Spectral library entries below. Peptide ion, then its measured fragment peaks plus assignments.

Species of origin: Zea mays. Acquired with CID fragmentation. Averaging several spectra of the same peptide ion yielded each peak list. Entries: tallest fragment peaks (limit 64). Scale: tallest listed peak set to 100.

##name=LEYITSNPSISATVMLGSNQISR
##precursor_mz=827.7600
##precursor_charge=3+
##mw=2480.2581
m/z          I(rel)       assignment
======================================
1369.719     4
1205.607     6
1104.566     9            y10
1005.502     31
989.476      6
958.485      5
941.464      5
876.458      13
874.459      29           y8
821.393      15           b7
820.399      6
803.386      9            b7-H2O
761.379      100          y7
744.359      6            y7-NH3
729.867      16
704.356      23           y6
689.343      4            b6-H2O
685.362      60
684.863      51
684.357      20
680.331      7
657.367      6
642.312      4
620.320      12           b5
617.326      9            y5
520.275      6
503.251      10           y9^2+
406.184      10
//
Estimated probability: 99%